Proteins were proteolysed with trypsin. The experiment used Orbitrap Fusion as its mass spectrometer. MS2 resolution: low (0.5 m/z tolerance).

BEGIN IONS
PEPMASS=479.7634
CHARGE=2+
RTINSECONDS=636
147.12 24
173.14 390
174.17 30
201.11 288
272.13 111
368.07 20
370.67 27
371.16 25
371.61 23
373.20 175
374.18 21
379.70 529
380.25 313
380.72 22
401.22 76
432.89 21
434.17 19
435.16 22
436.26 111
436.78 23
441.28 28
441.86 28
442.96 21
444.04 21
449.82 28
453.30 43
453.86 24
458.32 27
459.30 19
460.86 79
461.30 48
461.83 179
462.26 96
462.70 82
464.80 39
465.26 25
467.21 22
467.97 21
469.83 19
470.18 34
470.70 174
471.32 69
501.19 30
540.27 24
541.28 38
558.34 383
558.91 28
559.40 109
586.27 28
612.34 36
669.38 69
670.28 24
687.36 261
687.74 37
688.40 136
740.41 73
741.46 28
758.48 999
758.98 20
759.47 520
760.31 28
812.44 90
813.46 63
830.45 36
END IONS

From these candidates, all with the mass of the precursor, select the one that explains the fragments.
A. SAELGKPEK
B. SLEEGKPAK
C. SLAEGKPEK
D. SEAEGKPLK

Pick C, SLAEGKPEK.

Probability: 0.99
Annotation: y1 147.12, a2 173.14, b2 201.11, b3 272.13, y3 373.20, y3 13C 374.18, y7++ 379.70, b4 401.22, y8++ 436.26, b5 458.32, parent-H2O++ 470.70, y5-H2O 540.27, y5-NH3 541.28, y5 558.34, b6 586.27, y6-H2O 669.38, y6 687.36, y7-H2O 740.41, y7 758.48, b8 812.44